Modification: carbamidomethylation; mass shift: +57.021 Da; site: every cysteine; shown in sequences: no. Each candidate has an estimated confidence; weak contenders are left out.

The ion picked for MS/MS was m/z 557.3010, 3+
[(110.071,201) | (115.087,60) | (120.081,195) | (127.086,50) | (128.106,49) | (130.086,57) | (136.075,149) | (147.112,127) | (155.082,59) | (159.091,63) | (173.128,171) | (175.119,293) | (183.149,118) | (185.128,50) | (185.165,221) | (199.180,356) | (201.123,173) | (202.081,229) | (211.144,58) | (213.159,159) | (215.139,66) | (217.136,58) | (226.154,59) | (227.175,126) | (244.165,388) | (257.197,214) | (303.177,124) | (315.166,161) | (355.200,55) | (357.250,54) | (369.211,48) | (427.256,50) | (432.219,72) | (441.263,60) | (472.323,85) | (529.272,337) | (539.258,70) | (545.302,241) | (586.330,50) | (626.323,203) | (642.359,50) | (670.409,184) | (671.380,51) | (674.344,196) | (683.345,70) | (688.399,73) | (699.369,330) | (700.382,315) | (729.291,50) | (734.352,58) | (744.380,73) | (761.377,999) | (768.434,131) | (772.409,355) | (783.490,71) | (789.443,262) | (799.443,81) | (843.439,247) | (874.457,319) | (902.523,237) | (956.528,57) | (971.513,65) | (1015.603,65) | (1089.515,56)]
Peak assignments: 175.119 (y1 +R), 303.177 (y2 +Q), 432.219 (y3 +E), 545.302 (y4 +L), 674.344 (y5 +E), 761.377 (y6 +S), 874.457 (y7 +L), 971.513 (y8 +P), 529.272 (b4), 642.359 (b5 +I)
Candidate: RKEDIGPLSELEQR 99%
Modifications: none | Calculated mass: 1668.8795 Da | Precursor mass error: +1.0 ppm | Bond coverage: 10 of 13 | Protein: Uncharacterized protein LOC409655 isoform X1 (LOC409655, A0A7M7MWH8) | Position in protein: 3447-3460 | Neutral mass: 1668.881 Da

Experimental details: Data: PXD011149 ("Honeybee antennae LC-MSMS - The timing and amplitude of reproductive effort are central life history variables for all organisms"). The sample under study is from Apis mellifera. Proteins were cut into peptides with trypsin. Acquired on Q Exactive.